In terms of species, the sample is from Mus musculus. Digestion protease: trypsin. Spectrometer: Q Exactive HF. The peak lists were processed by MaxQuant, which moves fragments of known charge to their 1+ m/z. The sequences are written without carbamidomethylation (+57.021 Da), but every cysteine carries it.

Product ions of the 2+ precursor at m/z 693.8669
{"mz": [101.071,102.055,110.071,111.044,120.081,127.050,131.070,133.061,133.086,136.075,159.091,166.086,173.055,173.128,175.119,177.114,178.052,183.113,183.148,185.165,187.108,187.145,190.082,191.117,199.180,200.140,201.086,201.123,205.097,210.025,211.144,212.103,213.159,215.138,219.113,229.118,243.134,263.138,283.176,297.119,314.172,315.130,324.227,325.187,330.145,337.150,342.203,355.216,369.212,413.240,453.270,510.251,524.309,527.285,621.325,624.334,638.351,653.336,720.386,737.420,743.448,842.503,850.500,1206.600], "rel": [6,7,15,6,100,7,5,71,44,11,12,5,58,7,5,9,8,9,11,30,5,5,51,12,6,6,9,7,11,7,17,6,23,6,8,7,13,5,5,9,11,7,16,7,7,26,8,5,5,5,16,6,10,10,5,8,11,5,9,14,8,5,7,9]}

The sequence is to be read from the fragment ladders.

Taking the precursor at m/z 693.8669 with its charge of 2+, we get a neutral mass of 1385.719 Da.

y ladder from the C-terminus, baseline water + proton = 19.018:
y1 133.061: +114.043 = N
y2 190.082: +57.021 = G
y3 337.150: +147.068 = F
MH+ exceeds the last y ion by 1049.58, corresponding to a stretch of undetermined residues

b series from the N-terminal end, starting value H+ (1.007):
b2 213.159: +212.152 = possibly L/I + V (order not shown)
b3 342.203: +129.044 = E
b4 413.240: +71.037 = A
b5 527.285: +114.045 = N
b6 624.334: +97.049 = P
b7 737.420: +113.086 = L/I
b8 850.500: +113.080 = L/I

Between the cleavages of b 850.500 and y 337.150, by the precursor mass: 200.08 = possibly A + E (order not shown)

These singly charged ions give only part of the sequence: (212.152 Da)EANPLL(200.08 Da)FGN. Each L may be isoleucine.

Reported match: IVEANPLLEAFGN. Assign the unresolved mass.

IV accounts for the 212.152 gap (calc. 212.152).
EA accounts for the 200.08 gap (calc. 200.080).
Its calculated mass is 1385.719 Da, and the precursor gives 1385.719.

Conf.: 99%
Matched peaks:
- imm E, 102.055
- imm F, 120.081
- y1, 133.061
- y2-17, 173.055
- int(PL-28), 183.148
- a2, 185.165
- y2, 190.082
- int(AF-28), 191.117
- int(EA), 201.086
- int(VE-28), 201.123
- int(FG), 205.097
- int(PL), 211.144
- int(NP), 212.103
- b2, 213.159
- int(LE-28), 215.138
- int(AF), 219.113
- int(VE), 229.118
- int(LE), 243.134
- int(EAN-18), 297.119
- int(LEA), 314.172
- int(EAN), 315.130
- int(PLL), 324.227
- int(NPL), 325.187
- y3, 337.150
- b3, 342.203
- b4, 413.240
- int(PLLE), 453.270
- b5-17, 510.251
- int(PLLEA), 524.309
- b5, 527.285
- b6, 624.334
- b7-17, 720.386
- b7, 737.420
- b8, 850.500